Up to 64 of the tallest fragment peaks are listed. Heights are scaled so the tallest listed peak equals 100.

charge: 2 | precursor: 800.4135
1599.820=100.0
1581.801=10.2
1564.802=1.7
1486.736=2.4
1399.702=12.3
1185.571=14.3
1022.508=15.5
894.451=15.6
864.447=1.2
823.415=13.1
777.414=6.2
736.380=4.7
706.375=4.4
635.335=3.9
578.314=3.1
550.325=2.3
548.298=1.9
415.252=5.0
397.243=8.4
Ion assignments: b3-H2O+ 397.243, b3+ 415.252, y5+ 548.298, a4+ 550.325, b4+ 578.314, y6+ 635.335, b5+ 706.375, y7+ 736.380, b6+ 777.414, y8+ 823.415, b7+ 864.447, y9+ 894.451, y10+ 1022.508, y11+ 1185.571, y12+ 1399.702, y13+ 1486.736, precursor+ 1599.820
Likeliest peptide: LSK[hydroxyisobutyryl]YQASTSNTVSK [strong]
Theoretical neutral mass: 1598.8152 Da
Precursor mass error: -1.7 ppm
Bonds covered: 9 of 13
Source protein: Caveolae-associated protein 2 (Cavin2, Q63918)
Protein positions: 100-113
Protein's organism: Mus musculus

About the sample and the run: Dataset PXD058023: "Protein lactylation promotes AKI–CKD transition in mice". Source species: Mus musculus. Recorded for this sample: material: kidney. The digesting enzyme was trypsin. Instrument | timsTOF Pro. Note that fragments of known charge are reported as if singly charged.